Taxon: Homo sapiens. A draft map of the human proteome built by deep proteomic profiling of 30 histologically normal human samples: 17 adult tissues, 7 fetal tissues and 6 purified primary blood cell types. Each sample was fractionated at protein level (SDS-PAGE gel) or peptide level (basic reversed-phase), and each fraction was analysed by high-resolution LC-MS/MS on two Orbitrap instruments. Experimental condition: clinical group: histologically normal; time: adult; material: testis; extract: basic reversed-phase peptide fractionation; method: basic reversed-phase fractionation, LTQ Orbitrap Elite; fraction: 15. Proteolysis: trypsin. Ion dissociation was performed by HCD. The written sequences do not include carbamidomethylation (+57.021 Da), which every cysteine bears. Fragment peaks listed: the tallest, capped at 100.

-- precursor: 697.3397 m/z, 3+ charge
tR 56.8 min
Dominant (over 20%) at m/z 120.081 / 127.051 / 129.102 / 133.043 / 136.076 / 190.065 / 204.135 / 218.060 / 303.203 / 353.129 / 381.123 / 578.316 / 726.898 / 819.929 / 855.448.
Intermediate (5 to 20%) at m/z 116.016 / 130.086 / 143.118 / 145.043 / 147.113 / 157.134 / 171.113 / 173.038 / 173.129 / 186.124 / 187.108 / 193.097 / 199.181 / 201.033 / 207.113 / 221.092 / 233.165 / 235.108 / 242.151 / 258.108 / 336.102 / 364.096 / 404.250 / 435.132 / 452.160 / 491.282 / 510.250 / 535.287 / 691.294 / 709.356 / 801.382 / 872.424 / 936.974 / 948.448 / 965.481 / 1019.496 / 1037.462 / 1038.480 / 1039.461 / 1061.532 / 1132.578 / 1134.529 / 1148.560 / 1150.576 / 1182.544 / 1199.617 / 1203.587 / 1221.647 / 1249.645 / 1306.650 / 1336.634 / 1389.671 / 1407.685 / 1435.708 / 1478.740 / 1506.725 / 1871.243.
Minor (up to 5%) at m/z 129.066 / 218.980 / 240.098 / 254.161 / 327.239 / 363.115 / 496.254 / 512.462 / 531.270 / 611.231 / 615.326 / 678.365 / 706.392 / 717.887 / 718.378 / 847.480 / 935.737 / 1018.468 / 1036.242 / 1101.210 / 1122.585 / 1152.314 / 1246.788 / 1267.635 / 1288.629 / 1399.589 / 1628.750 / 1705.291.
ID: CGYAGEPRPTYFISSTVGK 99%
Molecular formula: C93H140N24O29S
Calculated monoisotopic mass: 2088.9939 Da
Precursor mass error: +1.6 ppm
Share of listed intensity explained: 64%
Protein match: Actin-like protein 7B (ACTL7B, Q9Y614)
Protein positions: 63-81
Species: Homo sapiens
Fragment ions:
- y1, 147.113
- y2, 204.135
- y3, 303.203
- y4, 404.250
- y5, 491.282
- y6, 578.316
- y12^2, 678.365
- y13^2, 726.898
- y15^2, 819.929
- y16^2, 855.448
- y17^2, 936.974
- y18^2, 965.481
- b2, 218.060
- b3, 381.123
- b4, 452.160
- y1-18, 129.102
- y1-17, 130.086
- y2-18, 186.124
- y2-17, 187.108
- y13-18^2, 717.887
- y13-17^2, 718.378
- b3-18, 363.115
- a1, 133.043
- a2, 190.065
- a3, 353.129
- internal AG, 129.066
- internal GY-28, 193.097
- internal YA-28, 207.113
- internal GY, 221.092
- internal YA, 235.108
- internal AGE-18, 240.098
- internal PR, 254.161
- internal AGE, 258.108
- internal PRPTY, 615.326
- internal PTYFIS, 709.356
- immonium F, 120.081
- immonium Y, 136.076